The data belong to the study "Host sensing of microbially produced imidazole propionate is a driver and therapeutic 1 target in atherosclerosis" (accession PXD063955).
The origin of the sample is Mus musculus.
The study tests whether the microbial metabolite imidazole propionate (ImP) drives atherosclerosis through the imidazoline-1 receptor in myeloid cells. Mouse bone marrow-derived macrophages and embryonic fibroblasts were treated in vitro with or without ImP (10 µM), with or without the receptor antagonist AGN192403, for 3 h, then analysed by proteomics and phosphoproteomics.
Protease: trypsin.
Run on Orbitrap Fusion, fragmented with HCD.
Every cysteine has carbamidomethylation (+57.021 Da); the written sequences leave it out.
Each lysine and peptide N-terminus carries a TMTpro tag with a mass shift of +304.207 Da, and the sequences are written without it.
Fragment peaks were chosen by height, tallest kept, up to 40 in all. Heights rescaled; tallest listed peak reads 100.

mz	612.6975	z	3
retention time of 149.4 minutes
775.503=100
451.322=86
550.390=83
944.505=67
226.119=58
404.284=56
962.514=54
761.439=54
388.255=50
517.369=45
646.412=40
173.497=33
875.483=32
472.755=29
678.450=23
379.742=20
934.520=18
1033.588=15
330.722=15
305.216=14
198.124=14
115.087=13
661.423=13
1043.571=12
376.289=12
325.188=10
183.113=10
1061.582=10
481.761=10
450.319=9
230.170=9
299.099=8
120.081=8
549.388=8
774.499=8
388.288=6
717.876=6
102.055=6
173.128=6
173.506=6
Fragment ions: y1 +K = 451.322 | y2 +V = 550.390 | y3 +Q = 678.450 | y4 +P = 775.503 | y4(2+) = 388.255 | b1 +V = 404.284 | b2 +L = 517.369 | b3 +E = 646.412 | b4 +D = 761.439 | b5 +N = 875.483 | b6 +S = 962.514 | b7 +V = 1061.582 | y3-NH3 = 661.423 | y4-NH3(2+) = 379.742 | b6-H2O = 944.505 | b7-H2O = 1043.571 | a1 = 376.289 | a6 = 934.520 | a7 = 1033.588 | int. PQ-CO = 198.124 | int. PQ = 226.119 | int. VPQ = 325.188 | E immonium = 102.055 | cleaved tag = 305.216
Proposed sequence: VLEDNSVPQVK
Estimated confidence: 99%
Chemical formula: C69[13C]14H140N16[15N]4O25; Calculated monoisotopic mass: 1835.0650 Da; Precursor mass error: +3.1 ppm; Bond coverage: 10 of 10; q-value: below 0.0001; Residues the ladder does not order: none